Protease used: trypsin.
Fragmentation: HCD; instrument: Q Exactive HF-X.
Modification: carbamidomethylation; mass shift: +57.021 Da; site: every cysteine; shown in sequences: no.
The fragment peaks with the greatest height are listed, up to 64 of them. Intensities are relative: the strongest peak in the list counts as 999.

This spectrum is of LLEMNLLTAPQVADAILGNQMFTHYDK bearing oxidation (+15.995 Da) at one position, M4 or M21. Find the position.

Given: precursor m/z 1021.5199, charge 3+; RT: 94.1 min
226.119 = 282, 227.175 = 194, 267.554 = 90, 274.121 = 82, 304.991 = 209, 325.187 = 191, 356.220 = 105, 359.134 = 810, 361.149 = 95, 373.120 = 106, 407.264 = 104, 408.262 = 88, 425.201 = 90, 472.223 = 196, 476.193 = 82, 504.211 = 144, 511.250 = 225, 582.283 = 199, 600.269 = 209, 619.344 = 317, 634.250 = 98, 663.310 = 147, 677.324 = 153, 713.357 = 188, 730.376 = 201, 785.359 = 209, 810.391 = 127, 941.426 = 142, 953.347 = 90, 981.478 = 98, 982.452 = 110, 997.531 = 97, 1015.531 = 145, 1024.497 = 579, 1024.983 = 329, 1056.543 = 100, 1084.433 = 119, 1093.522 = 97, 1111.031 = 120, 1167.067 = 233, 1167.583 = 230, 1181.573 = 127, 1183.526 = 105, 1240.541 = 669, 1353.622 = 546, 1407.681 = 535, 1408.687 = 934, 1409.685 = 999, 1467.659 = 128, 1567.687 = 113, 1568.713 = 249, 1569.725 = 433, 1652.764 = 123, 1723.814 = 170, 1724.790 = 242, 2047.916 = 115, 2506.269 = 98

The peptide is LLEM[+15.9949]NLLTAPQVADAILGNQMFTHYDK, with the modification on M4. The ions y18++ at 1024.497, y10 at 1240.541 and y11 at 1353.622 fit M4 and not M21.

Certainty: 0.99
Interpreted peaks:
int(PQ) 226.119
b2 227.175
int(PQV) 325.187
b3 356.220
y3 425.201
int(LEM[+15.9949]N) 504.211
int(PQVAD) 511.250
int(PQVADA) 582.283
b5-NH3 600.269
y5 663.310
y11++ 677.324
b6-NH3 713.357
b6 730.376
y6 810.391
y7 941.426
b9-H2O 997.531
b9 1015.531
y18++ 1024.497
y21++ 1167.067
y9 1183.526
y10 1240.541
y11 1353.622
y25-H2O++ 1409.685
y14 1652.764
y15 1723.814